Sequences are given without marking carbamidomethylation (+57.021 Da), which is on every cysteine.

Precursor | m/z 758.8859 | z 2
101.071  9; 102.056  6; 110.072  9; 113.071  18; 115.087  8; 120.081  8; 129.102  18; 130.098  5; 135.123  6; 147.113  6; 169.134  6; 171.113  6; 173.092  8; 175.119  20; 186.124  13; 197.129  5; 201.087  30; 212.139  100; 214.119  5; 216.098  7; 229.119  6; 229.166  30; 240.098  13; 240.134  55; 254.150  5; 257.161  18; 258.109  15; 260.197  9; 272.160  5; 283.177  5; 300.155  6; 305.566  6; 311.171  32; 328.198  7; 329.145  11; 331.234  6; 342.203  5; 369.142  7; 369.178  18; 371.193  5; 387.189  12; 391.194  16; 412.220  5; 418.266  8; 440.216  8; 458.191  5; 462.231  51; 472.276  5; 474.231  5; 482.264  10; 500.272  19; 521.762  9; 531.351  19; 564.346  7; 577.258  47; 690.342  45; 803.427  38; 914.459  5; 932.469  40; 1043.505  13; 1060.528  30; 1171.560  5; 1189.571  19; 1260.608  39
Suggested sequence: R(+0.98)VAEQELLDASER
Estimated probability: 0.90
Modifications: citrullination on R1
Formula: C62H105N19O25
Calculated mass: 1515.7529 Da
Explained intensity: 66%
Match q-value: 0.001
Source protein: Myosin-4 (Myh4, Q5SX39)
Residues: 1704-1716
Measured neutral mass: 1515.757 Da
Matched peaks: 101.07 [Imm-Q], 102.06 [Imm-E], 130.10 [a1], 171.11 [VA internal], 173.09 [AE-CO internal], 175.12 [y1], 201.09 [AE internal], 229.12 [LD internal], 229.17 [a2], 240.10 [EQ-H2O internal], 240.13 [b2-NH3], 257.16 [b2], 258.11 [EQ internal], 300.16 [VAE internal], 311.17 [b3-NH3], 328.20 [b3], 329.15 [AEQ internal], 342.20 [LLD internal], 371.19 [QEL internal], 387.19 [LDAS internal], 391.19 [y3], 440.22 [b4-NH3], 458.19 [AEQE internal], 462.23 [y4], 521.76 [y9-H2O++], 577.26 [y5], 690.34 [y6], 803.43 [y7], 914.46 [y8-H2O], 932.47 [y8], 1043.51 [y9-NH3], 1060.53 [y9], 1171.56 [y10-H2O], 1189.57 [y10], 1260.61 [y11]

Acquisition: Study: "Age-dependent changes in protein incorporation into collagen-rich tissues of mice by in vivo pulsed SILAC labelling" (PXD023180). Species sampled: Mus musculus. Sample conditions: treatment: pulsed SILAC heavy lysine diet. The enzyme used for digestion was trypsin. Which fragmentation method? HCD.